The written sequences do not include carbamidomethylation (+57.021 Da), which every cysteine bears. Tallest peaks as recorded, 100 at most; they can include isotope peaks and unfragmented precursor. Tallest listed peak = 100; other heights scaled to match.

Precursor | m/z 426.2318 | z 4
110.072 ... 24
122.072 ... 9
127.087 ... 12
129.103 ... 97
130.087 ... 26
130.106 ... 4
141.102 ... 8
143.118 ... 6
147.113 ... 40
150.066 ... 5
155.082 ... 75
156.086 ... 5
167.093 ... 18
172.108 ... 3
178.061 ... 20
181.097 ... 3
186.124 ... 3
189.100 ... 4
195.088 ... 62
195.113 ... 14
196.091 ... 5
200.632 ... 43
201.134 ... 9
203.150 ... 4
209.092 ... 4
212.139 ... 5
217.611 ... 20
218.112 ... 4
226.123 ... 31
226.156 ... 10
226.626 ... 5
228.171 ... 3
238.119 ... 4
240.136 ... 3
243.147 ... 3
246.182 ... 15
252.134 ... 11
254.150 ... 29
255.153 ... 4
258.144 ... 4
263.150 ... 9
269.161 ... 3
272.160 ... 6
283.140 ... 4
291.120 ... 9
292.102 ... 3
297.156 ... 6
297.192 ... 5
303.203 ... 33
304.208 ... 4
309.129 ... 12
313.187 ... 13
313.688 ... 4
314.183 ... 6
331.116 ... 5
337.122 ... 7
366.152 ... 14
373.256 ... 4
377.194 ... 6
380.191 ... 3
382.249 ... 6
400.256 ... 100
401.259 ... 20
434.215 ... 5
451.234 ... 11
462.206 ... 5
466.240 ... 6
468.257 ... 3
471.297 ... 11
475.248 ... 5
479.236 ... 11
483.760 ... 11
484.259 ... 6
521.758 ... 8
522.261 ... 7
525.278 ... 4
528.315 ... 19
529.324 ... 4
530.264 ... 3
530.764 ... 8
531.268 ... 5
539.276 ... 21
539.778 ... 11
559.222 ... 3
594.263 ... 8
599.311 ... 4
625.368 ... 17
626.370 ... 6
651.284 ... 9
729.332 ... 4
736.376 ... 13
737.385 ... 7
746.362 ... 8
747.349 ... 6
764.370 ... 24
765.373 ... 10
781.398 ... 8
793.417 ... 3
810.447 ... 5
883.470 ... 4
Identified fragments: {"147.11": "y1+ +K", "246.18": "y2+ +V", "303.20": "y3+ +G", "400.26": "y4+ +P", "200.63": "y4++", "471.30": "y5+ +A", "528.32": "y6+ +G", "625.37": "y7+ +P", "313.19": "y7++", "810.45": "y9+ +GQ", "195.09": "b2+ +GH", "309.13": "b3+ +N", "366.15": "b4+ +G", "479.24": "b5+ +L", "594.26": "b6+ +D", "651.28": "b7+ +G", "764.37": "b8+ +L", "475.25": "b10++ +KG", "539.28": "b11++ +Q", "129.10": "y1-H2O+", "130.09": "y1-NH3+", "228.17": "y2-H2O+", "793.42": "y9-NH3+", "291.12": "b3-H2O+", "292.10": "b3-NH3+", "462.21": "b5-NH3+", "746.36": "b8-H2O+", "747.35": "b8-NH3+", "466.24": "b10-H2O++", "530.76": "b11-NH3++", "167.09": "a2+", "736.38": "a8+", "127.09": "int PG-CO", "155.08": "int PG", "186.12": "int KG", "254.15": "int PGV", "283.14": "int GQP", "314.18": "int KGQ", "380.19": "int PGAPG", "110.07": "imm(H)", "130.11": "y1-H2O+ isotope", "156.09": "int PG isotope", "196.09": "b2+ isotope", "201.13": "y4++ isotope", "255.15": "int PGV isotope", "304.21": "y3+ isotope", "313.69": "y7++ isotope", "401.26": "y4+ isotope", "529.32": "y6+ isotope", "531.27": "b11-NH3++ isotope", "539.78": "b11++ isotope", "626.37": "y7+ isotope", "737.39": "a8+ isotope", "765.37": "b8+ isotope"}
Best candidate: GHNGLDGLKGQPGAPGVK
Probability: 99%
Modified residues: none | Calculated mass: 1700.8958 Da | Share of listed intensity explained: 74% | Bond coverage: 16 of 17 | From protein: Collagen alpha-2(I) chain (COL1A2, P08123) | Position in protein: 181-198 | Organism: Homo sapiens | Observed mass: 1700.898 Da | Residues whose order the peaks leave open: G1-H2

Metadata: The sample derives from Homo sapiens. Sample details: strain: normal human dermal fibroblasts (primary); material: cell culture supernatant (secreted proteins); treatment: untreated control; method: label-free DDA, Q Exactive. Peptides were produced with trypsin as the protease. Fragmentation = HCD.